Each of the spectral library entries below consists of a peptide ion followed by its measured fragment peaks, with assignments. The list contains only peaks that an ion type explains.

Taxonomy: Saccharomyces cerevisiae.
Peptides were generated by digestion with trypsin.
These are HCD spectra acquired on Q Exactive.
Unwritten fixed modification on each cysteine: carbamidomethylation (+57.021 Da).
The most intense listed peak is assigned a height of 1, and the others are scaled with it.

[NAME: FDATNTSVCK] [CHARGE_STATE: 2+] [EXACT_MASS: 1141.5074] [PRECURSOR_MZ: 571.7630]
|mass/charge|Abund|annotation|
|:-:|:-:|:-:|
|84.0817|0.329|imm K-NH3|
|120.0813|1.000|imm F|
|129.1028|0.384|y1-H2O|
|130.0865|0.101|y1-NH3|
|147.1131|0.323|y1|
|216.0981|0.092|int(TN)|
|235.1072|0.236|a2|
|263.1026|0.654|b2|
|307.1438|0.377|y2|
|493.2407|0.120|y4|
|562.7604|0.108|precursor-H2O++|
|594.2936|0.130|y5|
|708.3329|0.198|y6|
|809.3799|0.311|y7|
|880.4159|0.363|y8|
|995.4405|0.190|y9|
//
Estimated probability: 0.99

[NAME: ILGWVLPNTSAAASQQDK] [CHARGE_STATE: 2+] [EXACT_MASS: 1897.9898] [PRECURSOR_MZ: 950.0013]
|mass/charge|Abund|annotation|
|:-:|:-:|:-:|
|147.1129|0.041|y1|
|159.0919|0.127|imm W|
|199.1802|0.032|a2|
|216.1135|0.044|int(GW-CO)|
|227.1754|0.068|b2|
|244.1087|0.089|int(GW)|
|284.1968|0.054|b3|
|343.1766|0.127|int(GWV)|
|357.1926|0.063|int(LGW)|
|442.2806|0.132|a4|
|456.2623|0.250|int(LGWV)|
|470.2764|0.111|b4|
|541.3502|0.098|a5|
|569.3443|0.301|b5|
|605.2894|0.097|y5|
|654.4377|0.072|a6|
|665.8362|0.033|y13++|
|676.3182|0.070|y6|
|682.4323|0.081|b6|
|747.3600|0.087|y7|
|818.4058|0.057|y8|
|905.4351|0.048|y9|
|1199.5831|0.046|y12-H2O|
|1217.5746|1.000|y12|
|1330.6635|0.365|y13|
|1429.7360|0.164|y14|
//
Estimated probability: 0.99

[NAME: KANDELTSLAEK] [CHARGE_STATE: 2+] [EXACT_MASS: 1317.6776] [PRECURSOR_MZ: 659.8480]
|mass/charge|Abund|annotation|
|:-:|:-:|:-:|
|101.1083|0.208|a1|
|129.1025|1.000|y1-H2O|
|130.0865|0.195|y1-NH3|
|147.1131|0.408|y1|
|258.1465|0.182|y2-H2O|
|276.1593|0.176|y2|
|547.3126|0.215|y5|
|560.2834|0.143|y10++|
|650.8452|0.264|precursor-H2O++|
|651.3281|0.324|precursor-NH3++|
|890.4926|0.177|y8|
|1043.5336|0.202|b10|
|1119.5597|0.307|y10|
|1172.5696|0.257|b11|
|1190.5802|0.410|y11|
//
Estimated probability: 0.99

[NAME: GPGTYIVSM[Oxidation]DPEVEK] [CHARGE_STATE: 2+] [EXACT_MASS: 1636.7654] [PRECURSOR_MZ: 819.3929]
|mass/charge|Abund|annotation|
|:-:|:-:|:-:|
|127.0867|0.191|a2|
|129.1026|0.093|y1-H2O|
|130.0867|0.053|y1-NH3|
|147.1130|0.112|y1|
|155.0813|0.289|b2|
|212.1034|0.159|b3|
|227.1019|0.048|int(PE)|
|237.1227|0.055|int(TY-CO)|
|238.1195|0.148|int(PGT-H2O)|
|256.1297|0.054|int(PGT)|
|258.1449|0.159|y2-H2O|
|265.1188|0.062|int(TY)|
|276.1560|0.161|y2|
|277.1546|0.049|int(YI)|
|285.1565|0.102|a4|
|295.1392|0.349|b4-H2O|
|313.1520|0.322|b4|
|375.2231|0.110|y3|
|419.1961|0.070|int(PGTY)|
|448.2198|0.150|a5|
|458.2053|0.379|b5-H2O|
|476.2179|0.219|b5|
|561.3030|0.167|a6|
|571.2885|0.272|b6-H2O|
|589.3027|0.258|b6|
|601.3197|1.000|y5|
|660.3740|0.095|a7|
|670.3563|0.125|b7-H2O|
|688.3678|0.161|b7|
|716.3479|0.112|y6|
|787.3959|0.068|precursor-CH4SO++|
|787.8954|0.119|precursor-CH4SO++ 13C|
|810.3933|0.100|precursor-H2O++|
|863.3840|0.093|y7|
|886.4195|0.205|y8-CH4SO|
|950.4140|0.712|y8|
|985.4891|0.256|y9-CH4SO|
|1019.4570|0.050|b10-H2O|
|1037.4619|0.179|b10|
|1049.4824|0.718|y9|
|1098.5734|0.196|y10-CH4SO|
|1162.5665|0.633|y10|
|1261.6405|0.118|y11-CH4SO|
|1325.6316|0.283|y11|
|1483.7001|0.128|y13|
//
Estimated probability: 0.99

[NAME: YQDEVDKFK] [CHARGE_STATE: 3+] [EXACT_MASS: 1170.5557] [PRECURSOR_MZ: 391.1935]
|mass/charge|Abund|annotation|
|:-:|:-:|:-:|
|84.0453|0.066|imm E-H2O|
|84.0816|0.177|imm K-NH3|
|88.0400|0.025|imm D|
|101.0712|0.034|imm Q|
|101.1082|0.013|imm K|
|102.0555|0.057|imm E|
|120.0813|0.104|imm F|
|129.1026|0.210|y1-H2O|
|130.0866|0.078|y1-NH3|
|136.0760|1.000|imm Y|
|147.1131|0.106|y1|
|203.1293|0.012|y3-NH3++|
|217.0813|0.054|int(DE-CO)|
|227.0669|0.037|int(DE-H2O)|
|244.0936|0.014|int(QD)|
|244.1296|0.041|int(DK)|
|245.0776|0.059|int(DE)|
|269.1556|0.017|y4++|
|275.1032|0.023|b2-NH3|
|276.1711|0.046|y2-H2O|
|292.1290|0.042|b2|
|294.1815|0.098|y2|
|318.6901|0.026|y5++|
|374.2092|0.068|y6-H2O++|
|383.2096|0.012|y6++|
|385.5189|0.014|precursor-NH3+++|
|385.8516|0.020|precursor-NH3+++ 13C|
|407.1578|0.028|b3|
|422.2769|0.064|y3|
|432.2159|0.014|y7-NH3++|
|440.7252|0.096|y7++|
|490.2659|0.012|int(VDKF)|
|495.7491|0.128|y8-H2O++|
|496.2426|0.386|y8-NH3++|
|504.7550|0.031|y8++|
|519.2942|0.022|y4-H2O|
|536.2029|0.015|b4|
|537.3036|0.129|y4|
|636.3738|0.084|y5|
|747.4042|0.015|y6-H2O|
|765.4145|0.022|y6|
|880.4366|0.019|y7|
//
Estimated probability: 0.99